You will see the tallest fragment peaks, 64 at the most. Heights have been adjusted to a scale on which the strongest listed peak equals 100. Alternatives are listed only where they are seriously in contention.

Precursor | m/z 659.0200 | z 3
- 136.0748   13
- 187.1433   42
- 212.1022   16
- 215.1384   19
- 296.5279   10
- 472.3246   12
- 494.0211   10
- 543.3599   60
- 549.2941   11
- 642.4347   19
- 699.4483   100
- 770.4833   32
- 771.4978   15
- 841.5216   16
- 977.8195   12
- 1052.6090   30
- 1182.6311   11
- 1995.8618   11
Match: FLQGTSMASPNAAGVAALIR, fairly high, 90%
Modified residues: none
Elemental formula: C86H143N25O26S
Theoretical neutral mass: 1974.0357 Da
Precursor error: +1.3 ppm
Bonds covered: 7 of 19
Protein's organism: Flavobacterium johnsoniae
Stretches of unproven order: F1-S9, P10-N11, A17-R20
Fragment annotation:
472.3246 → y4+
543.3599 → y5+
642.4347 → y6+
699.4483 → y7+
770.4833 → y8+
841.5216 → y9+
1052.6090 → y11+
212.1022 → int(PN)

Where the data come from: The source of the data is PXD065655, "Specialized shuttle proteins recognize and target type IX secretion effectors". The sample was prepared from Flavobacterium johnsoniae. Recorded for this sample: strain: CJ1827 (streptomycin-resistant derivative of ATCC 17061); material: cell lysate; medium: Casitone Yeast Extract (CYE); extract: anti-GFP co-immunoprecipitation after DSSO cross-linking. Protease used: trypsin. Source instrument: Q Exactive Plus. Multiply charged fragments may be listed at their singly charged m/z, since the data were charge-deconvoluted.